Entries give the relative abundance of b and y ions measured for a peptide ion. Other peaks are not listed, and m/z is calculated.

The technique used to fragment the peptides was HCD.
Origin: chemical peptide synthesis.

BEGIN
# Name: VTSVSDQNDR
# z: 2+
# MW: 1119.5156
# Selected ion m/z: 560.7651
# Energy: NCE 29
175.119|264 y1
201.123|316 b2
532.247|157 y4
647.274|177 y5
734.306|963 y6
833.375|190 y7
920.407|999 y8
1021.454|164 y9
END

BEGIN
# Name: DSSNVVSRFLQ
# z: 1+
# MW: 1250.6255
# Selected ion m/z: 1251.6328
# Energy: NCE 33
147.076|46 y1
203.066|21 b2
260.160|38 y2
404.141|151 b4
407.229|35 y3
503.210|356 b5
563.330|54 y4
602.278|141 b6
650.362|64 y5
689.310|29 b7
749.430|35 y6
845.411|239 b8
848.499|50 y7
962.542|61 y8
992.480|84 b9
1049.574|31 y9
1105.564|194 b10
1136.606|999 y10
END

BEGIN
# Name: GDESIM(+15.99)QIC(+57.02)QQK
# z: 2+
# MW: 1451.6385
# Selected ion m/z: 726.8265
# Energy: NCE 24
147.113|194 y1
173.056|115 b2
275.171|174 y2
302.098|107 b3
389.130|202 b4
403.230|210 y3
476.223|139 y7 2+
502.214|143 b5
532.765|116 y8 2+
563.261|999 y4
576.281|204 y9 2+
640.802|124 y10 2+
649.250|119 b6
676.345|370 y5
698.316|14 y11 2+
777.308|116 b7
804.403|439 y6
890.392|247 b8
951.439|996 y7
1050.423|80 b9
1064.523|173 y8
1151.555|138 y9
1178.482|52 b10
1280.597|7 y10
1306.540|72 b11
END

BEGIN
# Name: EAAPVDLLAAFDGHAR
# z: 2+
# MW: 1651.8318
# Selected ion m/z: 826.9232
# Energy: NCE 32
175.119|76 y1
201.087|196 b2
246.156|57 y2
272.124|81 b3
369.177|31 b4
440.236|551 y4
468.245|23 b5
479.249|12 y9 2+
535.791|14 y10 2+
555.263|168 y5
583.272|26 b6
593.304|40 y11 2+
642.838|9 y12 2+
691.365|323 y13 2+
696.356|77 b7
702.332|313 y6
704.349|10 b14 2+
726.883|79 y14 2+
773.369|559 y7
809.440|43 b8
844.406|999 y8
880.477|19 b9
951.515|6 b10
957.490|559 y9
1070.574|203 y10
1185.601|349 y11
1213.610|8 b12
1284.670|97 y12
1381.722|187 y13
1452.759|17 y14
END

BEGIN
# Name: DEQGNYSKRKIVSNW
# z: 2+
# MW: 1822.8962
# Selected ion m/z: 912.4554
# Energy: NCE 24
205.097|28 y1
245.077|25 b2
319.140|90 y2
373.135|49 b3
406.172|76 y3
430.157|34 b4
505.241|129 y4
544.200|36 b5
618.325|45 y5
660.339|171 b11 2+
697.881|46 y11 2+
707.263|107 b6
709.873|999 b12 2+
726.391|91 y12 2+
746.420|57 y6
753.389|317 b13 2+
790.421|453 y13 2+
794.295|29 b7
810.410|896 b14 2+
854.942|977 y14 2+
902.521|116 y7
1030.616|35 y8
1078.491|30 b9
1117.648|70 y9
1206.586|51 b10
1280.711|50 y10
1319.670|85 b11
1418.739|38 b12
END

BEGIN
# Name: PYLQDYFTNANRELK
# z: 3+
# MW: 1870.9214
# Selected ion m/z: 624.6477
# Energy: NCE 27
147.113|67 y1
260.197|124 y2
261.123|320 b2
365.714|12 y6 2+
374.207|78 b3
389.239|3 y3
422.735|18 y7 2+
473.259|36 y8 2+
502.266|42 b4
546.793|36 y9 2+
617.293|84 b5
628.325|128 y10 2+
659.383|35 y5
685.839|160 y11 2+
730.421|42 y6
742.352|24 b12 2+
749.868|413 y12 2+
780.356|57 b6
806.410|999 y13 2+
844.464|68 y7
863.415|30 b14 2+
887.942|558 y14 2+
927.425|27 b7
945.511|68 y8
1092.580|32 y9
1255.643|15 y10
1370.670|16 y11
END

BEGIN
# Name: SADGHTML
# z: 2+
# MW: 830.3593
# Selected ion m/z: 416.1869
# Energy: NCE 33
132.102|489 y1
159.076|999 b2
234.596|24 b5 2+
263.142|45 y2
274.103|45 b3
285.119|67 b6 2+
364.190|35 y3
468.184|156 b5
501.249|191 y4
558.270|146 y5
569.231|320 b6
673.297|481 y6
700.272|41 b7
744.334|111 y7
END